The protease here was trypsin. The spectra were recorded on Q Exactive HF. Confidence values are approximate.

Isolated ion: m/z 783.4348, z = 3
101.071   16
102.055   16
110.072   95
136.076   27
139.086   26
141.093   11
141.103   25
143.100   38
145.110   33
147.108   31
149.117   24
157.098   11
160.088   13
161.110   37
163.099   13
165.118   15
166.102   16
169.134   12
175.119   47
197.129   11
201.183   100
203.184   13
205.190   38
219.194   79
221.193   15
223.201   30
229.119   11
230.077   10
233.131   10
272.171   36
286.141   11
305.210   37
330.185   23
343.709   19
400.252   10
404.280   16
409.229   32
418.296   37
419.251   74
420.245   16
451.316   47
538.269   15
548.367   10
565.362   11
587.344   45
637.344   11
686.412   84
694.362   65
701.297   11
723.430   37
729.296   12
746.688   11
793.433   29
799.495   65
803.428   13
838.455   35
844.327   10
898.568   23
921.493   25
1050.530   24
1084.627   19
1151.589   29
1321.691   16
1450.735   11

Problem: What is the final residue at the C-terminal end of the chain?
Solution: Residue: arginine (R).

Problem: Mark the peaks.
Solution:
y1 +R: 175.119
y2 +P: 272.171
y3 +H: 409.229
y4 +E: 538.269
y5 +V: 637.344
y6 +G: 694.362
y7 +V: 793.433
y8 +Q: 921.493
y9 +E: 1050.530
y10 +T: 1151.589
y12 +GL: 1321.691
y13 +E: 1450.735
b1 +[iTRAQ8plex]-N: 419.251
b3 +PA: 587.344
b4 +V: 686.412
b5 +L: 799.495
b6 +V: 898.568
b8 +EG: 1084.627
internal VG: 157.098
internal VE: 229.119
internal VEG: 286.141
immonium Q: 101.071
immonium E: 102.055
immonium H: 110.072
intact tag: 305.210

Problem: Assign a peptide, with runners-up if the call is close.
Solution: [iTRAQ8plex]-NPAVLVEGLTEQVGVEHPR
ID confidence: 99%

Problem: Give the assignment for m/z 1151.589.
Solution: mz=1151.589; ion=y10; description=the last 10 residues (TEQVGVEHPR), charge 1+

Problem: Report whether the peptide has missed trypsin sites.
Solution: There are none.

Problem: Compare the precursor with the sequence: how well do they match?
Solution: m/z calculated: 783.4340. Resulting error: +1.0 ppm.

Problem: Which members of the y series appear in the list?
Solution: y1, y2, y3, y4, y5, y6, y7, y8, y9, y10, y12 and y13.